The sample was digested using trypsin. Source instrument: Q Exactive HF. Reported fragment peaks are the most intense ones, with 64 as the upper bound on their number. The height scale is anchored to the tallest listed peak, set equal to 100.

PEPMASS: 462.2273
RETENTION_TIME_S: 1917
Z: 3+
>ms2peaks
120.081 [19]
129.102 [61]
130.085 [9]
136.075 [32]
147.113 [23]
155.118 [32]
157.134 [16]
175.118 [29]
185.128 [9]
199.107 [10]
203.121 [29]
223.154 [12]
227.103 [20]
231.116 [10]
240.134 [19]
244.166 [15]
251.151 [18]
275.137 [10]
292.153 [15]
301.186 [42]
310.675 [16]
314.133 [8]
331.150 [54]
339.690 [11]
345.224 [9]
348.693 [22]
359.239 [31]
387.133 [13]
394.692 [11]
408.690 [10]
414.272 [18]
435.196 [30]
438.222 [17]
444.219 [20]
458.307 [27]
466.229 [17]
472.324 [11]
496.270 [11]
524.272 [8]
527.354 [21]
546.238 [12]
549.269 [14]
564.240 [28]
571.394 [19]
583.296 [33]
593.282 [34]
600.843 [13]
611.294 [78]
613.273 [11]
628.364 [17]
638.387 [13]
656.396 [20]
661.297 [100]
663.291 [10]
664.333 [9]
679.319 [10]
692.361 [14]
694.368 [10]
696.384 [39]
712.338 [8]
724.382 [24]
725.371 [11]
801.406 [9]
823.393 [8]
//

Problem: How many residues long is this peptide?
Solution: 11 amino acid residues.

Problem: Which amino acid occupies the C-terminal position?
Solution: K, that is, lysine.

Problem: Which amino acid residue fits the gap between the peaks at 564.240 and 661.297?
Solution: Spacing 97.057 -> proline (P), residue mass 97.053.

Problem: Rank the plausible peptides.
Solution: {"FRGYSLPEC[Carbamidomethyl]QK": 0.99}

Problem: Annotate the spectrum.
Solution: 147.113: y1, 435.196: y3, 564.240: y4, 661.297: y5, 331.150: y5^2+, 611.294: b5, 724.382: b6, 129.102: y1-H2O, 130.085: y1-NH3, 546.238: y4-H2O, 593.282: b5-H2O, 583.296: a5, 696.384: a6, 387.133: int. PEC[Carbamidomethyl], 120.081: Imm-F, 136.075: Imm-Y

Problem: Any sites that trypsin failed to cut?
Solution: Cleavage was missed after R2, for a total of 1.

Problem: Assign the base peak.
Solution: It is y5 at m/z 661.297: the last 5 residues (PECQK), charge 1+.